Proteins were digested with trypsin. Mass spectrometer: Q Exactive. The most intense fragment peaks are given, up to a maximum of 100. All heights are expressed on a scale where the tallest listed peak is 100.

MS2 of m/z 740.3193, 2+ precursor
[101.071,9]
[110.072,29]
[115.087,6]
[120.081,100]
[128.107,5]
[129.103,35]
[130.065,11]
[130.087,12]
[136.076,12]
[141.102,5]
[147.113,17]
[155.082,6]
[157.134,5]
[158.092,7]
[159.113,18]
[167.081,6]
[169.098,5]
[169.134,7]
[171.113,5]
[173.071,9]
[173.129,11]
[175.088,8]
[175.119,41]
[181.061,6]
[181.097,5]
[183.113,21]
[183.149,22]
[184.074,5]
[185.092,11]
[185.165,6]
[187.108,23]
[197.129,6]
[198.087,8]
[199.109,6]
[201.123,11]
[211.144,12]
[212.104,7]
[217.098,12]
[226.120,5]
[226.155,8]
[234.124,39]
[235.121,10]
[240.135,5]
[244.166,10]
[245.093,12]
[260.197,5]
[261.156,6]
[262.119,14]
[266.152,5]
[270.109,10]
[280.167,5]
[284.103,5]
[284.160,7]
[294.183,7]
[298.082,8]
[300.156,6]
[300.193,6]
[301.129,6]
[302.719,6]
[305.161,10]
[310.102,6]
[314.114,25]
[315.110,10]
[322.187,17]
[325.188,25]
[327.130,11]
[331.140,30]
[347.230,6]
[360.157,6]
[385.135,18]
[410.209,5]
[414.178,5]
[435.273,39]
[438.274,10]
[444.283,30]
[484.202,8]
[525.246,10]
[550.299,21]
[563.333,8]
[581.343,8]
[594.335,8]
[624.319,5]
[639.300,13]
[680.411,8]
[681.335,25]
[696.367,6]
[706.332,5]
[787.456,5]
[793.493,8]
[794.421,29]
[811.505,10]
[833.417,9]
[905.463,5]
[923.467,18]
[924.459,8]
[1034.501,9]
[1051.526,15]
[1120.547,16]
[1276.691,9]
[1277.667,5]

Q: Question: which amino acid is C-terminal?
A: R = arginine.

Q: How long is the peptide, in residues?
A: Residues: 11.

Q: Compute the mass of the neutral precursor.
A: 1478.624 Da, i.e. (m/z − 1.00728) × 2.

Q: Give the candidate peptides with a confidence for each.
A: NFS(ph)QELMDIFR, probability 0.99

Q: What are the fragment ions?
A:
120.081  F immonium
175.119  y1+
234.124  a2+
435.273  y3+
331.140  b3-H3PO4+
794.421  y6+
681.335  y5+
550.299  y4+
923.467  y7+
322.187  y2+
1120.547  y9-H3PO4+
1051.526  y8+
262.119  b2+
245.093  b2-NH3+
305.161  y2-NH3+
1034.501  y8-NH3+
101.071  Q immonium
158.092  y1-NH3+
360.157  internal LMD
905.463  y7-H2O+

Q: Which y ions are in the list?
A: y1, y2, y3, y4, y5, y6, y7 and y8.

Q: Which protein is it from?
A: Uncharacterized protein (NCU09483, V5IQD1), residues 40 to 50.

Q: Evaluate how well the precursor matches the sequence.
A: Taking 740.3205 as the calculated m/z, the error equals -1.7 ppm.